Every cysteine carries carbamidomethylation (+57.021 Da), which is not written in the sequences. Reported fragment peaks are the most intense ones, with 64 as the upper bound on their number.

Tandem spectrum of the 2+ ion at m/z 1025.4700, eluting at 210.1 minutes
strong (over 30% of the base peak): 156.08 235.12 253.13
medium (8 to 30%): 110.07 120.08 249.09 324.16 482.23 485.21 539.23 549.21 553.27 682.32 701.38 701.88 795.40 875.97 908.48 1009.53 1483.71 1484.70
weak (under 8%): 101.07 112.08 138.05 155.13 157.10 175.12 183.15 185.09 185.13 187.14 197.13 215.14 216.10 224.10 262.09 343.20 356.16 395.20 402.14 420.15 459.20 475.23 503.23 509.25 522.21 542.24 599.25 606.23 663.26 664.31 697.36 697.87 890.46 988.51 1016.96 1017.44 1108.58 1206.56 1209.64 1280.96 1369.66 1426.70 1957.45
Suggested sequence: M[Oxidation]TGGGFGGCTVTLLEASAAPH
Certainty: 0.99
Other possibilities: none close
Mods: oxidation on M1; Elemental formula: C86H136N24O30S2; Calculated monoisotopic mass: 2048.9296 Da; Precursor mass error: -2.0 ppm; Share of listed intensity explained: 78%; From protein: Galactokinase (GALK1, P51570); Position in protein: 343-363; Precursor neutral mass: 2048.925 Da; Stretches of unproven order: M1-T2
Annotated peaks: 156.08 (y1) | 253.13 (y2) | 324.16 (y3) | 395.20 (y4) | 482.23 (y5) | 553.27 (y6) | 682.32 (y7) | 795.40 (y8) | 908.48 (y9) | 1009.53 (y10) | 1108.58 (y11) | 1209.64 (y12) | 1369.66 (y13) | 1426.70 (y14) | 1483.71 (y15) | 249.09 (b2) | 420.15 (b5) | 235.12 (y2-H2O) | 664.31 (y7-H2O) | 890.46 (y9-H2O) | 185.09 (b2-CH4SO) | 356.16 (b5-CH4SO) | 402.14 (b5-H2O) | 503.23 (b6-CH4SO) | 549.21 (b6-H2O) | 606.23 (b7-H2O) | 663.26 (b8-H2O) | 1016.96 (p-NH3++) | 187.14 (int. TL-CO) | 197.13 (int. TL-H2O) | 215.14 (int. TL) | 216.10 (int. TGG) | 262.09 (int. CT) | 110.07 (imm(H)) | 120.08 (imm(F)) | 1484.70 (y15 isotope)

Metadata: Source species: Homo sapiens. Sample conditions: material: formalin-fixed paraffin-embedded tumor tissue; clinical group: diffuse large B-cell lymphoma; mixed: patient tumor and super-SILAC cell line standard; extract: tryptic peptides, strong anion exchange fractionation. Spectra were acquired by HCD fragmentation.